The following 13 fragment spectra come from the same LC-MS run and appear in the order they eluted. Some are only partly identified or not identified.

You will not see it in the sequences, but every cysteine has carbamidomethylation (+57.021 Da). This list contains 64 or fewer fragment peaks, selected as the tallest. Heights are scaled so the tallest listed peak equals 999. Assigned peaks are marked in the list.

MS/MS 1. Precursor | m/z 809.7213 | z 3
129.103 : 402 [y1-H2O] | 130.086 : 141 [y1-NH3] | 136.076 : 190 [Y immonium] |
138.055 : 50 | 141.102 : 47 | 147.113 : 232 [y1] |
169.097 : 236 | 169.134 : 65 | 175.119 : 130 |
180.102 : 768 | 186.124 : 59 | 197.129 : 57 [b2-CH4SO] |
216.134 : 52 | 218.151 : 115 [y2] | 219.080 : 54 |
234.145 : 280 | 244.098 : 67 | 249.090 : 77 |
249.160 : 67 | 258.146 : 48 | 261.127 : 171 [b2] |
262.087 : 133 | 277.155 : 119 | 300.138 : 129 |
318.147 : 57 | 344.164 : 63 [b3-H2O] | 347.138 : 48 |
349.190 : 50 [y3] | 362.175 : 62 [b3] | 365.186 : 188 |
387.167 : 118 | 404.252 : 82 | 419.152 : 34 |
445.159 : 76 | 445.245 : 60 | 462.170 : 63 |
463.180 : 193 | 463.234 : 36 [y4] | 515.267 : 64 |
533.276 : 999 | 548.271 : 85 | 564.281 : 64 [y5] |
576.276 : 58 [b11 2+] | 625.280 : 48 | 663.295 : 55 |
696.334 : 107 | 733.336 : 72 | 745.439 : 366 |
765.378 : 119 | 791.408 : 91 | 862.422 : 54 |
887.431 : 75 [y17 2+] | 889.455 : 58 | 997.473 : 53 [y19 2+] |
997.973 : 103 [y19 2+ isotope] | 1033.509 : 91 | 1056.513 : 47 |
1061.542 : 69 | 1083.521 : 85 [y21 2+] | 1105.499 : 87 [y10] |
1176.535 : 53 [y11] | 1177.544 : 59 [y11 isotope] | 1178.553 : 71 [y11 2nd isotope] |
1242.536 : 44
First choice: IM[Oxidation]TAGYGSTRPVAPSNNETNMAK via the M+1 peak [99%]
Modifications: oxidation on M2
Monoisotopic mass: 2425.1366 Da
Matched intensity: 28%
Order not shown by the fragments: I1-M2, G5-Y6, G7-P11, P14-E18

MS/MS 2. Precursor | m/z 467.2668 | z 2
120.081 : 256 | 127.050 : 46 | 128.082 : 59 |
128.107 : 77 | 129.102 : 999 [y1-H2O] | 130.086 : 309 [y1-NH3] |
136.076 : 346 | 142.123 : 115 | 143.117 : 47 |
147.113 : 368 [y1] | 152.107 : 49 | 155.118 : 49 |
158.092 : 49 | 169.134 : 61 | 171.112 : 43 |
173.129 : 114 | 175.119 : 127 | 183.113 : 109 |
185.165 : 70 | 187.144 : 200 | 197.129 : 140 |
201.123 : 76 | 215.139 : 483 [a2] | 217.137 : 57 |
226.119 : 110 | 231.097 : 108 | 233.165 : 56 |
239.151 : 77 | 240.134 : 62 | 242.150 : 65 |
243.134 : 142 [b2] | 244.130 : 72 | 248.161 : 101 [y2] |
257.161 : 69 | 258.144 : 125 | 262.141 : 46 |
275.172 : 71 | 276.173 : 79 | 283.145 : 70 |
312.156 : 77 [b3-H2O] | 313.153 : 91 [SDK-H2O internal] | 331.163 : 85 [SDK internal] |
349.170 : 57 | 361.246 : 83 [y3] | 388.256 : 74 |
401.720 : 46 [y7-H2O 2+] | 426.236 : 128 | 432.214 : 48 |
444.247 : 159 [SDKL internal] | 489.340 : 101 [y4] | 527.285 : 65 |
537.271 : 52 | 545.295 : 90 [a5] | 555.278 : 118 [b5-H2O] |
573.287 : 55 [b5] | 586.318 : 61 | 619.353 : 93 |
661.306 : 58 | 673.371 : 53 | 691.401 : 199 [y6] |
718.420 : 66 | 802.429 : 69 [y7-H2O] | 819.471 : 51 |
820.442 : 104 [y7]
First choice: LESDKLTK [99%]
Modifications: none
Monoisotopic mass: 932.5179 Da
Matched intensity: 48%
Cleavage: one end was not made by the enzyme
Order not shown by the fragments: S3-D4

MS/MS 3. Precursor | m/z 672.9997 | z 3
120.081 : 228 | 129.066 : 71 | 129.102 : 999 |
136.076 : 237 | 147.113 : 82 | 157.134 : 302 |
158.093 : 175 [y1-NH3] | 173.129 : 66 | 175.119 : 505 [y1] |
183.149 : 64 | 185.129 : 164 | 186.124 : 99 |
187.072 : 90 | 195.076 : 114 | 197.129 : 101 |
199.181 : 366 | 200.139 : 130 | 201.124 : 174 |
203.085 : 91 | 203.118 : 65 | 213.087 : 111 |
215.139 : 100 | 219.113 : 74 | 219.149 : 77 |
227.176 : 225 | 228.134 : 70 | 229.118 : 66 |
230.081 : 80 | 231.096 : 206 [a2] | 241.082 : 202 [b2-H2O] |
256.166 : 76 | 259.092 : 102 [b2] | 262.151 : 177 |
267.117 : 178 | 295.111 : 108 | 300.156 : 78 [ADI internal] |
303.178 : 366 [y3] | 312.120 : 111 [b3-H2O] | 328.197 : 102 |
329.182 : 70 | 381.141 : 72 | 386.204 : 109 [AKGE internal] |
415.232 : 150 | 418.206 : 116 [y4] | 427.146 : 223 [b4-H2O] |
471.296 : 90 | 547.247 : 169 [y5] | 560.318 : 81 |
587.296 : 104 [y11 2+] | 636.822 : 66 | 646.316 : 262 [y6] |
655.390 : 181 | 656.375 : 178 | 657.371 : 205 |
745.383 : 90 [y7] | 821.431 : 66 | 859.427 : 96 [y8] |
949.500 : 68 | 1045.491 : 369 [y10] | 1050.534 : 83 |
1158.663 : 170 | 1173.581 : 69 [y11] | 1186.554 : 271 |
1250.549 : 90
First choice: EEADILTAKGENVVEDAGR via the M+1 peak [99%]
Modifications: none
Monoisotopic mass: 2014.9807 Da
Matched intensity: 33%
Order not shown by the fragments: A3-A8, G10-E11, A17-G18

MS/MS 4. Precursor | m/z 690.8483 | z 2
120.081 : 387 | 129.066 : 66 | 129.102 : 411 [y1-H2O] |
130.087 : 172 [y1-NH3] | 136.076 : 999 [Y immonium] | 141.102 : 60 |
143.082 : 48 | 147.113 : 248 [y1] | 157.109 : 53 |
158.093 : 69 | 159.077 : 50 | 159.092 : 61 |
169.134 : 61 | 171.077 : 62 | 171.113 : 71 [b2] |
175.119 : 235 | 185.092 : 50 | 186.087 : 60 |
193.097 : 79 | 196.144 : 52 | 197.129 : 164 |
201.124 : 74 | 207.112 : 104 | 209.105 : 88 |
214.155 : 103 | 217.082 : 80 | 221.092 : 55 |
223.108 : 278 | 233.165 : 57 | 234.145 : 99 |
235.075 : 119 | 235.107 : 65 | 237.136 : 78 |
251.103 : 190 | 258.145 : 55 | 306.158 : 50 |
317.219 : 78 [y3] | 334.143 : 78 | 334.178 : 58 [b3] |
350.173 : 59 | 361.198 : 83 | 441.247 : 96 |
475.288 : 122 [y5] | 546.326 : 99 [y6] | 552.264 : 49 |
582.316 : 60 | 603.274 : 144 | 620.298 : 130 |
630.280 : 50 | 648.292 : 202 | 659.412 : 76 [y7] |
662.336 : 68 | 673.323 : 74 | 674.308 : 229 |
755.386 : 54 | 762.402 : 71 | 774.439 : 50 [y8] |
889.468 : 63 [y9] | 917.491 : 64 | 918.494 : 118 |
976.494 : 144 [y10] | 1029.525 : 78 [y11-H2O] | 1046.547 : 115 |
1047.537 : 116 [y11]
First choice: LGYASDDLAGTGLK [90%]
Modifications: none
Monoisotopic mass: 1379.6933 Da
Matched intensity: 37%
Order not shown by the fragments: L1-G2, G10-T11, G12-L13

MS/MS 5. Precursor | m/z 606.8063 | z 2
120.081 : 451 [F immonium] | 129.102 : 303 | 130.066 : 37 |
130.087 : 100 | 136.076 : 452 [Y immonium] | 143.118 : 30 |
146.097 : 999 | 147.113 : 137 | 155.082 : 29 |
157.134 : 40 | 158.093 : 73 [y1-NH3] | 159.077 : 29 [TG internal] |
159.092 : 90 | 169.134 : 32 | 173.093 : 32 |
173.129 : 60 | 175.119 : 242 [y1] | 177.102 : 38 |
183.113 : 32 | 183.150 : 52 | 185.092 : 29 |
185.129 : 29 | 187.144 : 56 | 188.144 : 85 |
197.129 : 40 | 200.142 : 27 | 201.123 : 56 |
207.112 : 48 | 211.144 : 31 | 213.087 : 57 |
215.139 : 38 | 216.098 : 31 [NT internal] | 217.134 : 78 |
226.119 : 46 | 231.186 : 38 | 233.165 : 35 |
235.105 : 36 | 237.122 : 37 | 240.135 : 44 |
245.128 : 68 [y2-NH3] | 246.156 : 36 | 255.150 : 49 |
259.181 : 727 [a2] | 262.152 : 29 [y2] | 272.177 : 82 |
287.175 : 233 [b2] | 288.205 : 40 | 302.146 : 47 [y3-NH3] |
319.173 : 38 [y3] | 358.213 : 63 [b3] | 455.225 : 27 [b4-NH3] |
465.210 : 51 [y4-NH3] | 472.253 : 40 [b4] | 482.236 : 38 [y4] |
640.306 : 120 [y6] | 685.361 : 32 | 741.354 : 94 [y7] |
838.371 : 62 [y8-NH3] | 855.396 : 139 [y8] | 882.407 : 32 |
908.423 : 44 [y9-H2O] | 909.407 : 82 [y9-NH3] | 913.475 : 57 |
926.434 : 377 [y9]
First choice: [Delta:H(2)C(2)]-IFANTGTYGSR [80%]; alternatively anything else [20%]

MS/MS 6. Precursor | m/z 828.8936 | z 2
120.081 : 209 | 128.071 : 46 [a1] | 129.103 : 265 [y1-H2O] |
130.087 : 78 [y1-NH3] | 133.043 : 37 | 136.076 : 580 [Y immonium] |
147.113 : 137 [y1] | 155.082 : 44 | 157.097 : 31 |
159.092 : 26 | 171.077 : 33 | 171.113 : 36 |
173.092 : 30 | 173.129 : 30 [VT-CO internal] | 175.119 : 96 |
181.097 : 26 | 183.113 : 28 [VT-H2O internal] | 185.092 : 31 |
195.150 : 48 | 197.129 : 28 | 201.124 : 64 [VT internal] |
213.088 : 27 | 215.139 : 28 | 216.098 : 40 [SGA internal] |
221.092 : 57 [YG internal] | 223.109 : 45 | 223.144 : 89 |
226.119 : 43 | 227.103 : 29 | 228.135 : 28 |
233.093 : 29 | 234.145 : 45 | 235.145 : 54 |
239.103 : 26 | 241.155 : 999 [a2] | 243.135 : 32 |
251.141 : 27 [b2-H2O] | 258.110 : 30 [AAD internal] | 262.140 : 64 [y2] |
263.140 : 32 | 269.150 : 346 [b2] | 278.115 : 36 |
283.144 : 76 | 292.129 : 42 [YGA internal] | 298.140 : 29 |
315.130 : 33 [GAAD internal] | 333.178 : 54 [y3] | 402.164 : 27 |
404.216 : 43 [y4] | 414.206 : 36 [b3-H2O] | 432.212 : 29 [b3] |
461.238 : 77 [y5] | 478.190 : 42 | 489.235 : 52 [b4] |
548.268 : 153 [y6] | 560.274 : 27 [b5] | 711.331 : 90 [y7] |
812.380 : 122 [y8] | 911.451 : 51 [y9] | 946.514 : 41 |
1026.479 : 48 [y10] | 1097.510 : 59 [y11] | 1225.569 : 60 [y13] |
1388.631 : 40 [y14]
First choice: [Delta:H(2)C(2)]-EIYGAADVTYSGAADK [85%]; alternatively anything else [15%]
Modifications: an acetaldehyde adduct on the N-terminus
Monoisotopic mass: 1655.7679 Da
Matched intensity: 73%
Order not shown by the fragments: E1-I2

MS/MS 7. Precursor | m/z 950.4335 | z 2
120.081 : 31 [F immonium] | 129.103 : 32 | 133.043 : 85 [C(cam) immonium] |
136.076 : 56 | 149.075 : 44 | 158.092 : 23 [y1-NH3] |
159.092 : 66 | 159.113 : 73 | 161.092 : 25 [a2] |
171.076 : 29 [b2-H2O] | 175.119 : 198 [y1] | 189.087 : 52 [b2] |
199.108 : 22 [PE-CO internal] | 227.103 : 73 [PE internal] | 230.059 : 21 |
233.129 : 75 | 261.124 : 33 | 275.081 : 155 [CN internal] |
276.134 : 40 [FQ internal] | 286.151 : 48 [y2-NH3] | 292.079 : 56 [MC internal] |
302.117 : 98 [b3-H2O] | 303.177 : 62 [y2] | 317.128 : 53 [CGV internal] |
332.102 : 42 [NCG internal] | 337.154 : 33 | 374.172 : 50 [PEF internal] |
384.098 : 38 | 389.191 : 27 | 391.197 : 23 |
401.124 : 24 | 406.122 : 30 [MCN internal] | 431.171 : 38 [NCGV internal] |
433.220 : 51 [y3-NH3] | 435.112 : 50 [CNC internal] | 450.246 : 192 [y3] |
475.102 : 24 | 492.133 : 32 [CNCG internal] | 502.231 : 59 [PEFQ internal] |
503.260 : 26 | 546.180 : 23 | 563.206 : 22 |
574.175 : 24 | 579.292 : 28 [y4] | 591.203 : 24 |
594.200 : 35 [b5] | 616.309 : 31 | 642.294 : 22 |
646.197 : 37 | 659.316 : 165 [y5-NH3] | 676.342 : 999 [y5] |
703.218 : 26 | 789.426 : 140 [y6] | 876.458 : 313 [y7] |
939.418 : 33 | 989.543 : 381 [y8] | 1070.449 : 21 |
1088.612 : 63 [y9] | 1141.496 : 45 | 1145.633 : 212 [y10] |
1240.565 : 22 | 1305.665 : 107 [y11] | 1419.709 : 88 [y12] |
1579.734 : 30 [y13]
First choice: STMCNCGVLSIPEFQR via the M+1 peak [99%]
Modifications: only the fixed ones
Monoisotopic mass: 1897.8485 Da
Matched intensity: 82%
Order not shown by the fragments: S1-T2

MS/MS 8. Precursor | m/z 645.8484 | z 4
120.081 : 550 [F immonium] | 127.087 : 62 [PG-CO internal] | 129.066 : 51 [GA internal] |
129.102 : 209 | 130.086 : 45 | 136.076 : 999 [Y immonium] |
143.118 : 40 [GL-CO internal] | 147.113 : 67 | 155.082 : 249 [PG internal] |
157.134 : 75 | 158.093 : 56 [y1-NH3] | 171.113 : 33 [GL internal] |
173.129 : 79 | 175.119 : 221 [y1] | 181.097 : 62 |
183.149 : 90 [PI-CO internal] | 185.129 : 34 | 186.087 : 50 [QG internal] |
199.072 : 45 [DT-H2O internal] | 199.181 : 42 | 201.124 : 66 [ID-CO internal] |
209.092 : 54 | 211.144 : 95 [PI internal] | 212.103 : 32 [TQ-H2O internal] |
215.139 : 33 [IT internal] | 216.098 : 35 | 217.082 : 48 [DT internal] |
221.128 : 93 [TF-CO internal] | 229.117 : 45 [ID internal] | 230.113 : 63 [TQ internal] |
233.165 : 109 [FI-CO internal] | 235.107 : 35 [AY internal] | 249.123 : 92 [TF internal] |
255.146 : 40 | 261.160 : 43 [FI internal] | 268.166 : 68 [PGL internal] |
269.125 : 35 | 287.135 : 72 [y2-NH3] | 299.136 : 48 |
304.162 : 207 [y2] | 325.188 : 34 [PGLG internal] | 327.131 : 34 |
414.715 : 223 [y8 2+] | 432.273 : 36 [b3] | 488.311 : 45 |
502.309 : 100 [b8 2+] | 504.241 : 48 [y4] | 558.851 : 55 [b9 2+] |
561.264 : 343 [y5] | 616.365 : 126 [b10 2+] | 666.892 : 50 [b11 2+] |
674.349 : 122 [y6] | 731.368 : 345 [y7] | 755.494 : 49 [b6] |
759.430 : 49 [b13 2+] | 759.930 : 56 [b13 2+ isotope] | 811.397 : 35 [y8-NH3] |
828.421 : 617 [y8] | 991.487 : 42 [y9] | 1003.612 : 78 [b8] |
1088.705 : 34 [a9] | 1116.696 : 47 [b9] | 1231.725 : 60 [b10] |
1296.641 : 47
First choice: FKRPIITFIDTQGAYPGLGAEER via the M+1 peak [99%]
Modifications: none
Monoisotopic mass: 2578.3544 Da
Matched intensity: 86%
Order not shown by the fragments: F1-R3, P4-I6, T7-F8, Q12-G13, A20-E21

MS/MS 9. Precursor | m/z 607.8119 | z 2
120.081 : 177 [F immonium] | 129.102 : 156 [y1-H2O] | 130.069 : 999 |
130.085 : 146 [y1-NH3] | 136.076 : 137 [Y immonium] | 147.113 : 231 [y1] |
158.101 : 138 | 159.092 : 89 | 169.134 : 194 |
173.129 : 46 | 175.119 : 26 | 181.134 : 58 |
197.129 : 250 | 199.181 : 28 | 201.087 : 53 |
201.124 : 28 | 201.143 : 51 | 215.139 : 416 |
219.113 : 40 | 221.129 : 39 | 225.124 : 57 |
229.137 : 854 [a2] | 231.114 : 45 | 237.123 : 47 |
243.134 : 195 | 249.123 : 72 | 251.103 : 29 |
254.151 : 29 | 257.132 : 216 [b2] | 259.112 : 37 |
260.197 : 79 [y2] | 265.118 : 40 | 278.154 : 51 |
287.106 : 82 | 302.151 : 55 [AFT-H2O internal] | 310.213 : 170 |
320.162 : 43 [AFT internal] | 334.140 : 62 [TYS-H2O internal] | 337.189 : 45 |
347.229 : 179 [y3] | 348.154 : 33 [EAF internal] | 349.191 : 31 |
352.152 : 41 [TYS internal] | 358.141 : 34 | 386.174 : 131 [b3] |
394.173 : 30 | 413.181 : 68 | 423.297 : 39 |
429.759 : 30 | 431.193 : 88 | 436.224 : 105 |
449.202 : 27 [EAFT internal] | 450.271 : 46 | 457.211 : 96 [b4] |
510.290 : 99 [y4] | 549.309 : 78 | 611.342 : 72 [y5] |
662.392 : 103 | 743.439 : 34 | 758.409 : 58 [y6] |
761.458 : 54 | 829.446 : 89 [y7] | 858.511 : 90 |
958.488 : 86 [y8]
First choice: [Delta:H(2)C(2)]-VMEAFTYSLK [90%]
Modifications: an acetaldehyde adduct on the N-terminus
Monoisotopic mass: 1213.6053 Da
Matched intensity: 42%
Order not shown by the fragments: V1-M2

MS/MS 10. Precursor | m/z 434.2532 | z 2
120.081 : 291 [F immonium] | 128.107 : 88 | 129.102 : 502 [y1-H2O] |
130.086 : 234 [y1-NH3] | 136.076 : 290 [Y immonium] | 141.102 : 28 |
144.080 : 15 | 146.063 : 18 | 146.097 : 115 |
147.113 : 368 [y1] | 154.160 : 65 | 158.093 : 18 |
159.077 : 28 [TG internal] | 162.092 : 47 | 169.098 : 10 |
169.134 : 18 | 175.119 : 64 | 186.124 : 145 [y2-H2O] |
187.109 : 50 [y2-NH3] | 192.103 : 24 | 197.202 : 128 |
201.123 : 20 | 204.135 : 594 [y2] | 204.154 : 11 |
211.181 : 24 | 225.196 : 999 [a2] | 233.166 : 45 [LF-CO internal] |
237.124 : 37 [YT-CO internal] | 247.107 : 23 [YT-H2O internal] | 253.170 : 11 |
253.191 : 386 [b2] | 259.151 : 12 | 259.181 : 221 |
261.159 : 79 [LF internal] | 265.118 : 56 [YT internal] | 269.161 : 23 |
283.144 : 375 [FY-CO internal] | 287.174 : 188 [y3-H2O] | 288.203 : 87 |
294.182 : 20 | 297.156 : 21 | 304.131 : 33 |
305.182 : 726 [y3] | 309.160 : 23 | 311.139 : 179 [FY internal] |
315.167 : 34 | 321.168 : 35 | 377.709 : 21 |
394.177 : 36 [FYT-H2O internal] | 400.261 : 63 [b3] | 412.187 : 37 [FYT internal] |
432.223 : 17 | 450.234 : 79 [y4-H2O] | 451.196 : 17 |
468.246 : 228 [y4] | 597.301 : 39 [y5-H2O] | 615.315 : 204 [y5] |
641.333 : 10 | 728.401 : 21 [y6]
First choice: [Delta:H(2)C(2)]-ILFYTGK [90%]
Modifications: an acetaldehyde adduct on the N-terminus
Monoisotopic mass: 866.4902 Da
Matched intensity: 83%
Order not shown by the fragments: none

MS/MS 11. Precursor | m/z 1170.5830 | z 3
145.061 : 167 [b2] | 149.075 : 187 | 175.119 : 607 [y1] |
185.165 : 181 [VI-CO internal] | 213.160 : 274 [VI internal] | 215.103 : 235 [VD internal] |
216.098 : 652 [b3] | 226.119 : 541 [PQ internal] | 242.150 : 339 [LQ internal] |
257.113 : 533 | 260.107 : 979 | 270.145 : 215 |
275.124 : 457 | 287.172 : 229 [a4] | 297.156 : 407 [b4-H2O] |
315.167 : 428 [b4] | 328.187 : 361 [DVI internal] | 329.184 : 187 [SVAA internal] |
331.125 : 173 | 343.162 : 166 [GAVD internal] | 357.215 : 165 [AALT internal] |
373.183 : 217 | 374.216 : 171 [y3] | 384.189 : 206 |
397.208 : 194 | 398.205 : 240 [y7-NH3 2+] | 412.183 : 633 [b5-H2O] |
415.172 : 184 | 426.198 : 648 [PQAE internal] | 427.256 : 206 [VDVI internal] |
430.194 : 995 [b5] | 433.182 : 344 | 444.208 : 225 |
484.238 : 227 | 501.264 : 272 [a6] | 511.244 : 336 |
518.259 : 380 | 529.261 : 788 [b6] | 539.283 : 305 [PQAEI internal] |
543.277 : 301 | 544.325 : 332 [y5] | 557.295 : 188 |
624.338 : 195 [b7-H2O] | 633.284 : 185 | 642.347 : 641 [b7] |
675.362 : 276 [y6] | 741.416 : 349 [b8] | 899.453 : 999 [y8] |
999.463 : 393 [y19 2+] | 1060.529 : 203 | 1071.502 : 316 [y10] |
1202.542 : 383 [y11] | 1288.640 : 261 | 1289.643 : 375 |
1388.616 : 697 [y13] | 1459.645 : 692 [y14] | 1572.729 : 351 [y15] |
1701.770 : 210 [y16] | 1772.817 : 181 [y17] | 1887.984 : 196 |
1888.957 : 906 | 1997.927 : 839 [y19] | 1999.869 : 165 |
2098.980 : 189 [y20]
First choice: SGAVDVIVIDSVAALTPQAEIAGEMGDSHMGLQAR via the M+1 peak [99%]
Modifications: none
Monoisotopic mass: 3507.7338 Da
Matched intensity: 68%
Order not shown by the fragments: S1-G2, I9-L15, P17-Q18, G23-E24, G26-D27, S28-H29, G31-L32, Q33-A34

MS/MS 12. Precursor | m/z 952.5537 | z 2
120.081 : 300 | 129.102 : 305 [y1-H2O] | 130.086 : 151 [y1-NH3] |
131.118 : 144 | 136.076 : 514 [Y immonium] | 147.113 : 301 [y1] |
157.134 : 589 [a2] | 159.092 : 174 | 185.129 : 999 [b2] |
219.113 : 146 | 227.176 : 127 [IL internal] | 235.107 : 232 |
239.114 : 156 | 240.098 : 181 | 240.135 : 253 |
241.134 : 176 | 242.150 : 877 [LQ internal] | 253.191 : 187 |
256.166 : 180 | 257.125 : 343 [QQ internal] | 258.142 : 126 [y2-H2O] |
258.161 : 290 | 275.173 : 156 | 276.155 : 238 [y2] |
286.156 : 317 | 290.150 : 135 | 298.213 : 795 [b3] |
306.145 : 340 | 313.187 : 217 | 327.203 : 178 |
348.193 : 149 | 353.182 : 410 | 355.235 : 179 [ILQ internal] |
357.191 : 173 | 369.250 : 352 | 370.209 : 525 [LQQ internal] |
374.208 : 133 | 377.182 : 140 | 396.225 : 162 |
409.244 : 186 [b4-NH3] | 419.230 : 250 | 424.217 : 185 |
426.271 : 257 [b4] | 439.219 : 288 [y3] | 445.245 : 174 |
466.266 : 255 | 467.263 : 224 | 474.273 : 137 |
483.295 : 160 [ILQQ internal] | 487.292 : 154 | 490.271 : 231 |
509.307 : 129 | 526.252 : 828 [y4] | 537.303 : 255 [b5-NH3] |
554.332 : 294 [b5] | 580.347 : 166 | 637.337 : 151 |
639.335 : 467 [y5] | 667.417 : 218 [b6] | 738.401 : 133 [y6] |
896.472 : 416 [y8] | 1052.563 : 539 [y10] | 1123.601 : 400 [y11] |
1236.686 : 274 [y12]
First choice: AILQQLLAGVGTVISYEK via the M+1 peak [99%]
Modifications: none
Monoisotopic mass: 1902.0826 Da
Matched intensity: 60%
Order not shown by the fragments: A1-I2, G9-V10, G11-T12

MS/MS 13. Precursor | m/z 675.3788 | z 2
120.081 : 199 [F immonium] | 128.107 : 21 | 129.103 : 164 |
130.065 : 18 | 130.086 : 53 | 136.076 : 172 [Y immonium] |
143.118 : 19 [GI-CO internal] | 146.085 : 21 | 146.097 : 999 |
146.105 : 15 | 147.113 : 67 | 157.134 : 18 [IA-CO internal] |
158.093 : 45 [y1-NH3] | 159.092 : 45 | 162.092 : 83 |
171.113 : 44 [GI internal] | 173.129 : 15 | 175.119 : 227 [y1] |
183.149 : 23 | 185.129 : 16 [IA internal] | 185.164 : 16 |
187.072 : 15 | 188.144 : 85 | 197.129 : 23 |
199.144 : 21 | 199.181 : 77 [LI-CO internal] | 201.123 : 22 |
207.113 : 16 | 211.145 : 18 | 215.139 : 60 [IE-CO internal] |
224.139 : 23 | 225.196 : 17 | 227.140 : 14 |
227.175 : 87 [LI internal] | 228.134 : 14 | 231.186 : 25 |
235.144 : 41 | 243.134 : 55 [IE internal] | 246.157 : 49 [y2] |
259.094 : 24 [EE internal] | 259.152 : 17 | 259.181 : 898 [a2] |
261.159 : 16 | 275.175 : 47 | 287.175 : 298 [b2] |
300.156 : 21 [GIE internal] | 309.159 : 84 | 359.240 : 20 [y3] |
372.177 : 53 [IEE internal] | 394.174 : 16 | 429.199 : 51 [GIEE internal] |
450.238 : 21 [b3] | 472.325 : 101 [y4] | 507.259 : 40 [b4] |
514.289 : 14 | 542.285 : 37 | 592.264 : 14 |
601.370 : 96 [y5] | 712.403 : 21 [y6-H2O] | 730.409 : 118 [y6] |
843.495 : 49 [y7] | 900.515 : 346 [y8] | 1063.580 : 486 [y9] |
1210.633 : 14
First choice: [Delta:H(2)C(2)]-IFYGIEELIAR [85%]; alternatively anything else [15%]
Modifications: an acetaldehyde adduct on the N-terminus
Monoisotopic mass: 1348.7391 Da
Matched intensity: 64%
Order not shown by the fragments: I1-F2

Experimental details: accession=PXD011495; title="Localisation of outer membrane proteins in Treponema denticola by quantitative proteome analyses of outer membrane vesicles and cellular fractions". The sample was taken from Treponema denticola ATCC 35405. Sample conditions: strain: ATCC 35405. The digesting enzyme was trypsin. These are HCD spectra acquired on Q Exactive.